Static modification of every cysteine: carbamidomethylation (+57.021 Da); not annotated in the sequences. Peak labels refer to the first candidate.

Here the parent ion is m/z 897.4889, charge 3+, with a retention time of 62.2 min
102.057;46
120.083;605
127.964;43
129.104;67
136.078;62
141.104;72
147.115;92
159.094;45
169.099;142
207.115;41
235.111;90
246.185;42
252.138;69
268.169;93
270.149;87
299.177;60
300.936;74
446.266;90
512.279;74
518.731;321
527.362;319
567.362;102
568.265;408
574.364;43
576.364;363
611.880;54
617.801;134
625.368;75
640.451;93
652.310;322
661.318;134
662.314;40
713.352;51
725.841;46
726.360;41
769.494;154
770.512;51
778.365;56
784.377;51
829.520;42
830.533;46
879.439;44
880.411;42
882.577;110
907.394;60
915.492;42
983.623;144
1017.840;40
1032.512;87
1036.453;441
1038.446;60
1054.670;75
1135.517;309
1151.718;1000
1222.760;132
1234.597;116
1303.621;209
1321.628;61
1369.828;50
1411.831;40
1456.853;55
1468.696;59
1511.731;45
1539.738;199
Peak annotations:
- Imm-E, 102.057
- Imm-F, 120.083
- y1-H2O, 129.104
- Imm-Y, 136.078
- int. AP-CO, 141.104
- y1, 147.115
- int. AP, 169.099
- int. SF-CO, 207.115
- int. SF, 235.111
- y2, 246.185
- int. PAT-H2O, 252.138
- int. PAT, 270.149
- int. PATIE, 512.279
- b8++, 518.731
- y5, 527.362
- y11-H2O++, 567.362
- b9++, 568.265
- y11++, 576.364
- y12++, 611.880
- b10++, 617.801
- int. PATIEL, 625.368
- y6, 640.451
- b11-H2O++, 652.310
- b11++, 661.318
- b12-H2O++, 725.841
- y7, 769.494
- b6, 778.365
- y8, 882.577
- y9, 983.623
- b8, 1036.453
- y10, 1054.670
- b9, 1135.517
- y11, 1151.718
- y12, 1222.760
- b10, 1234.597
- b11-H2O, 1303.621
- b11, 1321.628
- y13, 1369.828
- y14, 1456.853
- b12, 1468.696
- a13, 1511.731
- b13, 1539.738
Rank 1: RPEMTYEEVVSFAPATIELPLAVK
Probability: 99%
Theoretical neutral mass: 2689.4037 Da
Bonds covered: 15 of 23
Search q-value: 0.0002
Taxon: Carnobacterium maltaromaticum
Residues the ladder does not order: R1-Y6, P20-A22

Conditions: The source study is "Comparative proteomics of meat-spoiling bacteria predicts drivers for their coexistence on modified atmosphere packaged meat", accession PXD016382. Sample conditions: material: bacterial cells; medium: meat simulation medium; time: exponential growth phase. The protein sample was treated with trypsin for digestion. Which instrument and fragmentation? Q Exactive HF-X and HCD.